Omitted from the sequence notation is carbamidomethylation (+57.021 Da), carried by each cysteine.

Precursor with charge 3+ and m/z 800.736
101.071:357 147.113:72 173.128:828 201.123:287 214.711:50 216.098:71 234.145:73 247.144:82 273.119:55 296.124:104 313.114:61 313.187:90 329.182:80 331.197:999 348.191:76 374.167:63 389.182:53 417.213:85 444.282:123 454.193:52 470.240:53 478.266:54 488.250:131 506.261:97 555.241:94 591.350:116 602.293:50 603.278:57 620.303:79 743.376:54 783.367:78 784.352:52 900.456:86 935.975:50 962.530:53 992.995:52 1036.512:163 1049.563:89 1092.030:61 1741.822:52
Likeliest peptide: SLQSNASQVHNNASGNTVFIPSK [almost certain, 99%]
Molecular formula: C101H162N32O36 | Monoisotopic mass: 2399.1829 Da | Explained intensity: 76% | Bonds covered: 13 of 22 | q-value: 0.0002 | Residues the ladder does not order: S1-L2, S7-V9, H10-A13, G15-V18
Annotated peaks:
mz,ion
101.07,imm. Q
147.11,y1
173.13,a2
201.12,b2
216.10,internal-QS
234.15,y2
247.14,internal-VF
273.12,internal-SNA
313.19,y3-18
329.18,b3
331.20,y3
348.19,internal-TVF
444.28,y4
591.35,y5
743.38,y14^2
900.46,y17^2
935.98,y18^2
962.53,y9
993.00,y19^2
1036.51,y20^2
1049.56,y10
1092.03,y21-17^2

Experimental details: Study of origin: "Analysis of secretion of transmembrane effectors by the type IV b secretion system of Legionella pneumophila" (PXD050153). Biological source: Legionella pneumophila. Digested with trypsin. MS/MS on Q Exactive, fragmentation by HCD.